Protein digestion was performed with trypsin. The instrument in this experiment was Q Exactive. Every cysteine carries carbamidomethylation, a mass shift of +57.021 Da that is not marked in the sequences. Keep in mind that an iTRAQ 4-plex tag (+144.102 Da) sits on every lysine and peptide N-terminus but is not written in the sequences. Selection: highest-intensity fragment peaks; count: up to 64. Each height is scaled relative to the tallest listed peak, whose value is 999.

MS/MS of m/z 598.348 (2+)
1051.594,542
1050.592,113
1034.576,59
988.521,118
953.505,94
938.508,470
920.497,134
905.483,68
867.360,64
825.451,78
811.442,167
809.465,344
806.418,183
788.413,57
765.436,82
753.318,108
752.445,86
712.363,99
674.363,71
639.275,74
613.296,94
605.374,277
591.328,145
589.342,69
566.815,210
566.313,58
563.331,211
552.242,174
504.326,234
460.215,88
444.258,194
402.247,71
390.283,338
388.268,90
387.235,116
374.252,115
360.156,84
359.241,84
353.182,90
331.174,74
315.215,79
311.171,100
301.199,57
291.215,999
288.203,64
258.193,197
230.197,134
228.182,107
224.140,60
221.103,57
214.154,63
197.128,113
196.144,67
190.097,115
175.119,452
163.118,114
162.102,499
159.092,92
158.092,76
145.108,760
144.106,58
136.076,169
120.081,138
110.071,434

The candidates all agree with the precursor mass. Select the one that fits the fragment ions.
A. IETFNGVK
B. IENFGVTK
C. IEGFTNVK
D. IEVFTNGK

Chosen: C (IEGFTNVK).

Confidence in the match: high
Peak labels: 120.08 = imm F | 145.11 = whole tag | 230.20 = a1 | 258.19 = b1 | 291.22 = y1 | 359.24 = a2 | 387.24 = b2 | 390.28 = y2 | 444.26 = b3 | 504.33 = y3 | 563.33 = a4 | 589.34 = precursor-H2O(2+) | 591.33 = b4 | 605.37 = y4 | 674.36 = b5-H2O | 752.45 = y5 | 788.41 = b6-H2O | 806.42 = b6 | 809.47 = y6 | 905.48 = b7 | 920.50 = y7-H2O | 938.51 = y7